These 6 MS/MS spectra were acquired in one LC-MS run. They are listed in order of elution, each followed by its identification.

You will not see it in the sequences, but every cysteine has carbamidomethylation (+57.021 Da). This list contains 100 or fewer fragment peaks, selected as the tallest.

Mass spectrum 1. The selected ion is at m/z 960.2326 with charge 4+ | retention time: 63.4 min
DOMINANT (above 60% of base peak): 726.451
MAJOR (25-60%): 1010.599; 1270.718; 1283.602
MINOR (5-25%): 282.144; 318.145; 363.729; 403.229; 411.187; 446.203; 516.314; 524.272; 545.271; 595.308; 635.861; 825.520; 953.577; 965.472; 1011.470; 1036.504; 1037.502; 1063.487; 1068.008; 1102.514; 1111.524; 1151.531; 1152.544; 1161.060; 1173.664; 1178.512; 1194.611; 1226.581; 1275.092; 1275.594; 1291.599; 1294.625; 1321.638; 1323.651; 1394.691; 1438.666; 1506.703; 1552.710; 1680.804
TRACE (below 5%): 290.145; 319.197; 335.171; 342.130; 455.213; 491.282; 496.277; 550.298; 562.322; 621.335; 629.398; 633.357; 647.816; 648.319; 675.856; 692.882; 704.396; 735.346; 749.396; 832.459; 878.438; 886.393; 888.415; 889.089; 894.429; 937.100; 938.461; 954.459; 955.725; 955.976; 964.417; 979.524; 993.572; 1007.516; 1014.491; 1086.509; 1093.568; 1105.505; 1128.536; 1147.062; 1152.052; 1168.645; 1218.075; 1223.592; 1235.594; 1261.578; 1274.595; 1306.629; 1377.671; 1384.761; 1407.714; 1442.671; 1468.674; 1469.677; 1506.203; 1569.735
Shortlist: {"GMDFEIRDVDLFNKPEDISVMNPYGQVPILVER at M+2": "firm"}
Elemental formula: C171H267N43O53S2; Theoretical neutral mass: 3834.8961 Da; From protein: Glutathione S-transferase (sspA, Q0K6A8); Protein positions: 24-56; Measured neutral mass: 3836.901 Da (M+2 peak)
Fragment ions:
  318.145 internal PYG
  342.130 internal PED
  363.729 y(6)++
  403.229 y(3)
  446.203 internal PYGQ
  455.213 internal PEDI
  516.314 y(4)
  545.271 internal PYGQV
  629.398 y(5)
  635.861 y(11)++
  692.882 y(12)++
  726.451 y(6)
  749.396 y(13)-H2O++
  825.520 y(7)
  888.415 b(23)+++
  953.577 y(8)
  964.417 b(8)
  993.572 y(9)-NH3
  1010.599 y(9)
  1011.470 b(17)++
  1063.487 b(9)
  1068.008 b(18)++
  1102.514 b(19)-H2O++
  1111.524 b(19)++
  1152.052 b(20)-H2O++
  1152.544 b(20)-NH3++
  1161.060 b(20)++
  1173.664 y(10)
  1178.512 b(10)
  1218.075 b(21)-NH3++
  1226.581 b(21)++
  1270.718 y(11)
  1275.092 b(22)-NH3++
  1275.594 b(22)-NH3++ 13C
  1283.602 b(22)++
  1291.599 b(11)
  1384.761 y(12)
  1438.666 b(12)
  1506.203 b(26)++
  1506.703 b(26)++ 13C
  1552.710 b(13)
  1680.804 b(14)

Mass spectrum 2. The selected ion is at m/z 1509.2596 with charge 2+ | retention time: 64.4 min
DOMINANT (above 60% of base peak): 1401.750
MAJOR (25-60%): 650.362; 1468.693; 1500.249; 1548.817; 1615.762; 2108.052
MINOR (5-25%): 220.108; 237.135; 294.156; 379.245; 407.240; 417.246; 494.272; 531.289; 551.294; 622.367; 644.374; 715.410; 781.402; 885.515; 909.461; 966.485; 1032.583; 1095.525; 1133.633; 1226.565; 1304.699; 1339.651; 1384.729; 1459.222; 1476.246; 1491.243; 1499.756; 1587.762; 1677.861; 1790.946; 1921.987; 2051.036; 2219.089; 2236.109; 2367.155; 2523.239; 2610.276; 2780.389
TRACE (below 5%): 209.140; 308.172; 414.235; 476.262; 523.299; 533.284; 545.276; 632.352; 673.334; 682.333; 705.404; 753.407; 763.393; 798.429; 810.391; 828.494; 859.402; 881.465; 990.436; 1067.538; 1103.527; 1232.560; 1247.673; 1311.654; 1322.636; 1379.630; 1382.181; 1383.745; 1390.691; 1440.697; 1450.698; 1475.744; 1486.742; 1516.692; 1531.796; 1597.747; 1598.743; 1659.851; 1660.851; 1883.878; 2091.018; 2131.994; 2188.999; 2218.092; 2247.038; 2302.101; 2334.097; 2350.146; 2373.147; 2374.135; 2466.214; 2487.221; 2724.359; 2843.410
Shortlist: {"VHGLSGVMQGEMLEFPGNTFGLALNLER at M+1": "firm"}
Elemental formula: C133H210N36O40S2; Theoretical neutral mass: 3015.4946 Da; From protein: ATP synthase subunit alpha (atpA, Q0K5M5); Protein positions: 41-68; Measured neutral mass: 3016.505 Da (M+1 peak)
Fragment ions:
  209.140 a(2)
  237.135 b(2)
  294.156 b(3)
  308.172 internal HGL
  379.245 a(4)
  407.240 b(4)
  417.246 y(3)
  476.262 b(5)-H2O
  494.272 b(5)
  523.299 a(6)
  531.289 y(4)
  533.284 b(6)-H2O
  551.294 b(6)
  622.367 a(7)
  632.352 b(7)-H2O
  644.374 y(5)
  650.362 b(7)
  715.410 y(6)
  753.407 a(8)
  763.393 b(8)-H2O
  781.402 b(8)
  828.494 y(7)
  881.465 a(9)
  885.515 y(8)
  909.461 b(9)
  966.485 b(10)
  1032.583 y(9)
  1067.538 a(11)
  1095.525 b(11)
  1133.633 y(10)
  1226.565 b(12)
  1247.673 y(11)
  1304.699 y(12)
  1311.654 a(13)
  1339.651 b(13)
  1382.181 y(26)-NH3++
  1383.745 y(13)-H2O
  1384.729 y(13)-NH3
  1390.691 y(26)++
  1401.750 y(13)
  1440.697 a(14)
  1459.222 y(27)++
  1468.693 b(14)
  1499.756 parent-H2O++
  1500.249 parent-NH3++
  1531.796 y(14)-NH3
  1548.817 y(14)
  1587.762 a(15)
  1597.747 b(15)-H2O
  1598.743 b(15)-NH3
  1615.762 b(15)
  1659.851 y(15)-H2O
  1660.851 y(15)-H2O 13C
  1677.861 y(15)
  1790.946 y(16)
  1883.878 b(18)
  1921.987 y(17)
  2051.036 y(18)
  2091.018 y(19)-NH3
  2108.052 y(19)
  2131.994 b(20)
  2188.999 b(21)
  2218.092 y(20)-H2O
  2219.089 y(20)-NH3
  2236.109 y(20)
  2302.101 b(22)
  2367.155 y(21)
  2373.147 b(23)
  2374.135 b(23) 13C
  2466.214 y(22)
  2523.239 y(23)
  2610.276 y(24)
  2780.389 y(26)

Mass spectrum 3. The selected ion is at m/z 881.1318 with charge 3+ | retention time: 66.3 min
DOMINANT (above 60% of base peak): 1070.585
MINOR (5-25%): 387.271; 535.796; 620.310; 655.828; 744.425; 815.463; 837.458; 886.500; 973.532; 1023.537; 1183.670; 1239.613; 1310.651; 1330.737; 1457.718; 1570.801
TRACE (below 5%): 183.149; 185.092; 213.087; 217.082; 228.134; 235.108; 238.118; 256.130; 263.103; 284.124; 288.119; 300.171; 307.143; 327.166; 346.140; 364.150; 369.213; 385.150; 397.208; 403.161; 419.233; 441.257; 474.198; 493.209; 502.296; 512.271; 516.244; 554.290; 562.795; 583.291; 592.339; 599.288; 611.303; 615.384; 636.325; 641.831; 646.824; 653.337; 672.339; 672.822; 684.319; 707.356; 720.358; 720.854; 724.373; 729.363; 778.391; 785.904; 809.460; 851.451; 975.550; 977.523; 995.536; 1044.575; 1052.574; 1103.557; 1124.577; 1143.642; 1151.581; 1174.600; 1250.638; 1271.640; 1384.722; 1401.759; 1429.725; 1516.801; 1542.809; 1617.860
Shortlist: {"GRINPDALWTDAFLPSAAELDVLR at M+1": "firm"}
Elemental formula: C119H186N32O36; Theoretical neutral mass: 2639.3708 Da; Measured neutral mass: 2640.374 Da (M+1 peak)
Fragment ions:
  185.092 internal PS
  213.087 internal PD
  217.082 internal TD
  228.134 internal IN
  238.118 internal PSA-H2O
  256.130 internal PSA
  284.124 internal PDA
  288.119 internal TDA
  300.171 internal LW
  327.166 internal PSAA
  369.213 internal LPSA
  385.150 internal WTD-H2O
  387.271 y(3)
  397.208 internal PDAL
  403.161 internal WTD
  419.233 b(8)++
  441.257 b(4)
  474.198 internal WTDA
  502.296 y(4)
  512.271 b(9)++
  516.244 internal LWTD
  535.796 y(10)++
  562.795 b(10)++
  583.291 internal PDALW
  592.339 y(11)++
  611.303 b(11)-H2O++
  615.384 y(5)
  620.310 b(11)++
  646.824 b(12)-H2O++
  653.337 b(6)
  655.828 b(12)++
  720.358 b(13)-H2O++
  720.854 b(13)-NH3++
  724.373 b(7)
  729.363 b(13)++
  744.425 y(6)
  785.904 b(14)++
  809.460 a(8)
  815.463 y(7)
  837.458 b(8)
  886.500 y(8)
  973.532 y(9)
  995.536 a(9)
  1023.537 b(9)
  1052.574 y(10)-H2O
  1070.585 y(10)
  1124.577 b(10)
  1183.670 y(11)
  1239.613 b(11)
  1310.651 b(12)
  1330.737 y(12)
  1429.725 a(13)
  1457.718 b(13)
  1516.801 y(14)
  1542.809 a(14)
  1570.801 b(14)
  1617.860 y(15)

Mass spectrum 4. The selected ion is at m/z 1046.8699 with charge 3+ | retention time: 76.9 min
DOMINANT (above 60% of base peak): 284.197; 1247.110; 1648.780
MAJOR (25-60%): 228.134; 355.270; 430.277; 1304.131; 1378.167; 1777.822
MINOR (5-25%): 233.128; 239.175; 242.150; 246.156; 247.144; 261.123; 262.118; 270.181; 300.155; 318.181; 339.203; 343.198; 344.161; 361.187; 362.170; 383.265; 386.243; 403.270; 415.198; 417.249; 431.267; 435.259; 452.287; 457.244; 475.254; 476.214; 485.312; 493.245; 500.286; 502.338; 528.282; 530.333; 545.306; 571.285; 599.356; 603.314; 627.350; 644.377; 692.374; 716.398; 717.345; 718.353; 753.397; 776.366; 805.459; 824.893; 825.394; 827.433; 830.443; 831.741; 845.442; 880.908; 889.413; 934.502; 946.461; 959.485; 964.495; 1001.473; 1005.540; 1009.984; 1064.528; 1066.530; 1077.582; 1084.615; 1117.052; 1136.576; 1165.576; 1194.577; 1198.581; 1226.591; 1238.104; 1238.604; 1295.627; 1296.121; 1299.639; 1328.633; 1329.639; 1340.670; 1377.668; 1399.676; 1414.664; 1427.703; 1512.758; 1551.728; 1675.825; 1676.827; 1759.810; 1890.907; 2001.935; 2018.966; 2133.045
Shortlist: {"LGLVFNPYTIQIEPHDYMAELFDAIAR at M+2": "firm"}
Elemental formula: C146H218N34O41S; Theoretical neutral mass: 3135.5739 Da; From protein: Adenylosuccinate lyase (purB, Q0K722); Protein positions: 240-266; Measured neutral mass: 3137.588 Da (M+2 peak)
Fragment ions:
  233.128 internal PY-CO
  242.150 internal IQ
  246.156 y(2)
  247.144 internal VF
  261.123 internal PY
  262.118 internal FN
  270.181 internal GLV
  284.197 b(3)
  300.155 internal DAI
  343.198 internal TIQ
  344.161 internal PYT-H2O
  355.270 a(4)
  361.187 internal VFN
  362.170 internal PYT
  383.265 b(4)
  417.249 internal GLVF
  430.277 y(4)
  475.254 internal PYTI
  476.214 internal NPYT
  502.338 a(5)
  528.282 y(5)-NH3
  530.333 b(5)
  545.306 y(5)
  603.314 internal PYTIQ
  627.350 b(6)-NH3
  644.377 b(6)
  692.374 y(6)
  716.398 internal PYTIQI
  776.366 y(13)++
  805.459 y(7)
  824.893 y(14)++
  825.394 y(14)++ 13C
  880.908 y(15)-NH3++
  889.413 y(15)++
  934.502 y(8)
  1001.473 y(17)-NH3++
  1005.540 b(9)
  1009.984 y(17)++
  1066.530 b(18)++
  1117.052 y(19)++
  1136.576 y(10)
  1198.581 y(20)++
  1238.104 y(21)-H2O++
  1238.604 y(21)-NH3++
  1247.110 y(21)++
  1295.627 y(22)-NH3++
  1296.121 y(22)-NH3++ 13C
  1299.639 y(11)
  1304.131 y(22)++
  1377.668 y(23)++
  1378.167 y(23)++ 13C
  1414.664 y(12)
  1551.728 y(13)
  1648.780 y(14)
  1759.810 y(15)-H2O
  1777.822 y(15)
  1890.907 y(16)
  2001.935 y(17)-NH3
  2018.966 y(17)

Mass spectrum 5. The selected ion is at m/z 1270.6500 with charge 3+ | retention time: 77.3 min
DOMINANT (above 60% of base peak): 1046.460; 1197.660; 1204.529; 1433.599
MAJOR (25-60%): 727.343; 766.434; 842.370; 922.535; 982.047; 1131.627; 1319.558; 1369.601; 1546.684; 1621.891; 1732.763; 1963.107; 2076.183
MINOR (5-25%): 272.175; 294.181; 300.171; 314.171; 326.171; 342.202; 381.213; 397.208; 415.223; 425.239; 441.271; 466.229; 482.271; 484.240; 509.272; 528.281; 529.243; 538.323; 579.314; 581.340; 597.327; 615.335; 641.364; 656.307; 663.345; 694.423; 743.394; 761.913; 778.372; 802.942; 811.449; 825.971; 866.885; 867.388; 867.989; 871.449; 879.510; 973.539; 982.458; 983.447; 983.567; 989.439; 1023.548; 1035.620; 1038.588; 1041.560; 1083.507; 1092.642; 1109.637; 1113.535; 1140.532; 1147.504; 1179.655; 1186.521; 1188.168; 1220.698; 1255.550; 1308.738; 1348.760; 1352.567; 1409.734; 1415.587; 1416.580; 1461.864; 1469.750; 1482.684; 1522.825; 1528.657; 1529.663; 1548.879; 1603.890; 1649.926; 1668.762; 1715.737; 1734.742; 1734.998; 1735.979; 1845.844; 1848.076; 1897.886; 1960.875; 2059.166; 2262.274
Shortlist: {"EALTSLQQGLRPDIVLLDIWLNDGTGFDAM(ox)QSFK at M+2": "firm"}
Elemental formula: C170H267N43O54S; Theoretical neutral mass: 3806.9189 Da; From protein: Response regulator transcription factor (H16_A3043, Q0K7A3); Protein positions: 42-75; Measured neutral mass: 3808.928 Da (M+2 peak)
Fragment ions:
  272.175 internal IW-CO
  294.181 y(2)
  300.171 internal IW
  314.171 b(3)
  326.171 internal PDI
  342.202 internal LLD
  381.213 y(3)
  397.208 b(4)-H2O
  415.223 b(4)
  425.239 internal PDIV
  441.271 internal DIVL
  482.271 internal LRPD
  484.240 b(5)-H2O
  509.272 y(4)
  528.281 internal LDIW
  529.243 internal WLND
  538.323 internal PDIVL
  597.327 b(6)-H2O
  615.335 b(6)
  656.307 y(5)
  663.345 y(6)-CH4SO
  727.343 y(6)
  743.394 b(7)
  761.913 b(14)++
  778.372 y(7)-CH4SO
  802.942 b(15)-NH3++
  811.449 b(15)++
  842.370 y(7)
  866.885 y(15)++
  867.388 y(15)++ 13C
  867.989 b(16)++
  871.449 b(8)
  973.539 b(18)-NH3++
  982.047 b(18)++
  982.458 y(9)-CH4SO
  989.439 y(8)
  1023.548 b(10)-H2O
  1038.588 b(19)++
  1041.560 b(10)
  1046.460 y(9)
  1083.507 y(10)-CH4SO
  1131.627 b(20)++
  1140.532 y(11)-CH4SO
  1147.504 y(10)
  1179.655 b(11)-H2O
  1186.521 y(11)-H2O
  1188.168 b(21)++
  1197.660 b(11)
  1204.529 y(11)
  1319.558 y(12)
  1369.601 y(13)-CH4SO
  1409.734 b(13)
  1415.587 y(13)-H2O
  1416.580 y(13)-NH3
  1433.599 y(13)
  1482.684 y(14)-CH4SO
  1522.825 b(14)
  1529.663 y(14)-NH3
  1546.684 y(14)
  1603.890 b(15)-H2O
  1621.891 b(15)
  1668.762 y(15)-CH4SO
  1715.737 y(15)-NH3
  1732.763 y(15)
  1845.844 y(16)
  1960.875 y(17)
  2076.183 b(19)

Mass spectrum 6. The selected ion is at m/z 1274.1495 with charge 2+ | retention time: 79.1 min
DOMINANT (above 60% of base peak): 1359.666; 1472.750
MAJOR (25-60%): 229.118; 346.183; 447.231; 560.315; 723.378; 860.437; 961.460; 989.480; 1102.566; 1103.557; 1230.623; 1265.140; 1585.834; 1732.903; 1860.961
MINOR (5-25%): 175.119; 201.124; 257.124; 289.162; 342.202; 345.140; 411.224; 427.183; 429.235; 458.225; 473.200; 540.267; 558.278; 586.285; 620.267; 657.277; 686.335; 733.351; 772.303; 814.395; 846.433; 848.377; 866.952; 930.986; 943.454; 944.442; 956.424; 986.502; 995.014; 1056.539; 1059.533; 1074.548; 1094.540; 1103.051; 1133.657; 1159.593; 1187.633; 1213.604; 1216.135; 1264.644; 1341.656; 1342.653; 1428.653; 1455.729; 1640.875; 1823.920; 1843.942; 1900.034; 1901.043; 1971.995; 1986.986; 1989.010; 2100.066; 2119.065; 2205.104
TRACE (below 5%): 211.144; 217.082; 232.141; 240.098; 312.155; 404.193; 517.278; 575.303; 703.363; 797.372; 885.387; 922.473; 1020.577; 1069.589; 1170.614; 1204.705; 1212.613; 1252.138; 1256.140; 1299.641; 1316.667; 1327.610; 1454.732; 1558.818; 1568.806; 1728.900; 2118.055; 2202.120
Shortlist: {"DIISEQQFIIEQLEHYITGGGR at M+1": "firm"}
Elemental formula: C113H176N30O37; Theoretical neutral mass: 2545.2813 Da; From protein: CBS domain-containing protein (H16_A0062, Q0KFK7); Protein positions: 125-146; Measured neutral mass: 2546.284 Da (M+1 peak)
Fragment ions:
  175.119 y(1)
  201.124 a(2)
  217.082 internal SE
  229.118 b(2)
  232.141 y(2)
  257.124 internal QQ
  289.162 y(3)
  342.202 b(3)
  345.140 internal SEQ
  346.183 y(4)
  404.193 internal QQF
  411.224 b(4)-H2O
  429.235 b(4)
  447.231 y(5)
  458.225 internal ISEQ
  473.200 internal SEQQ
  517.278 internal QQFI
  540.267 b(5)-H2O
  558.278 b(5)
  560.315 y(6)
  686.335 b(6)
  723.378 y(7)
  797.372 b(7)-NH3
  814.395 b(7)
  860.437 y(8)
  866.952 y(15)++
  922.473 y(16)-NH3++
  930.986 y(16)++
  943.454 b(8)-H2O
  944.442 b(8)-NH3
  961.460 b(8)
  986.502 y(17)-NH3++
  989.480 y(9)
  995.014 y(17)++
  1056.539 b(9)-H2O
  1059.533 y(18)++
  1074.548 b(9)
  1094.540 y(19)-NH3++
  1102.566 y(10)
  1103.051 y(19)++
  1103.557 y(19)++ 13C
  1159.593 y(20)++
  1170.614 b(10)-NH3
  1187.633 b(10)
  1212.613 y(11)-H2O
  1213.604 y(11)-NH3
  1216.135 y(21)++
  1230.623 y(11)
  1264.644 parent-H2O++
  1265.140 parent-NH3++
  1299.641 b(11)-NH3
  1316.667 b(11)
  1341.656 y(12)-H2O
  1342.653 y(12)-H2O 13C
  1359.666 y(12)
  1454.732 y(13)-H2O
  1455.729 y(13)-NH3
  1472.750 y(13)
  1568.806 y(14)-NH3
  1585.834 y(14)
  1732.903 y(15)
  1823.920 b(15)
  1843.942 y(16)-NH3
  1860.961 y(16)
  1971.995 y(17)-NH3
  1986.986 b(16)
  1989.010 y(17)
  2100.066 b(17)
  2118.055 y(18)
  2119.065 y(18) 13C
  2205.104 y(19)

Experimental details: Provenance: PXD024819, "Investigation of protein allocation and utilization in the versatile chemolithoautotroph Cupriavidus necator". Species of origin: Cupriavidus necator H16. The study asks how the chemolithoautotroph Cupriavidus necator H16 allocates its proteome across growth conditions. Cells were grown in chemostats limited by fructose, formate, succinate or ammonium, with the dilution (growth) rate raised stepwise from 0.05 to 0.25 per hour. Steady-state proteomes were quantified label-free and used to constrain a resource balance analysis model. Bead-beating lysis in urea/TEAB, DTT reduction, chloroacetamide alkylation, Lys-C and trypsin digestion, SPE cleanup; nanoLC C18 (50 cm) 90 min gradient on Q Exactive HF, data-dependent top-8 acquisition, label-free. Sample details: strain: H16 (DSM 428); genome: GCA_000009285.2; material: whole cells; setting: chemostat steady state; medium: minimal medium, ammonium limitation (fructose carbon source); dilution rate: 0.25 per hour. The enzyme used for digestion was trypsin. Recorded with HCD fragmentation (instrument: Q Exactive HF).